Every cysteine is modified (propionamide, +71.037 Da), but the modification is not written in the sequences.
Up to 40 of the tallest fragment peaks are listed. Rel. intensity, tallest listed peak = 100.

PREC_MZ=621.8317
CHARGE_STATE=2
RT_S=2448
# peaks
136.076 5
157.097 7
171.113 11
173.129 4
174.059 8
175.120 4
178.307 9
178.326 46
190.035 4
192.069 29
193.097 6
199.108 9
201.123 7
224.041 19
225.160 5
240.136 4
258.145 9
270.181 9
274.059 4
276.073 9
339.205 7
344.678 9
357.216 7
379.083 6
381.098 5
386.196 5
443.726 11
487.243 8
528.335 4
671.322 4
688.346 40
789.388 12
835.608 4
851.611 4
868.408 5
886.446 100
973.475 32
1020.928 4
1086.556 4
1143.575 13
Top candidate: VGLSPTPCLER (0.99)
Mods: only the fixed ones
Monoisotopic mass: 1241.6438 Da
Precursor mass error: +4.1 ppm
Intensity explained: 64%
Cleavages seen: 7 of 10
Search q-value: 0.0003
Precursor neutral mass: 1241.649 Da
Interpreted peaks: 157.097 (b(2)); 171.113 (int(GL)); 173.129 (int(LS-CO)); 175.120 (y(1)); 199.108 (int(PT)); 201.123 (int(LS)); 240.136 (int(GLS-H2O)); 258.145 (int(GLS)); 270.181 (b(3)); 339.205 (b(4)-H2O); 344.678 (y(5)++); 357.216 (b(4)); 386.196 (y(6)-H2O++); 443.726 (y(7)++); 487.243 (y(8)++); 671.322 (y(5)-NH3); 688.346 (y(5)); 789.388 (y(6)); 886.446 (y(7)); 973.475 (y(8)); 1086.556 (y(9)); 1143.575 (y(10))

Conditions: The study asks how the meiotic recombinase DMC1 of Arabidopsis is ubiquitinated and degraded. Recombinant DMC1 expressed in and purified from E. coli was ubiquitinated in vitro and analysed by LC-MS/MS to map ubiquitinated lysines. Sample conditions: organism: Arabidopsis thaliana; material: recombinant DMC1 protein purified from Escherichia coli; treatment: in vitro ubiquitination assay. Protein digestion was performed with trypsin. Source instrument: Orbitrap Fusion Lumos.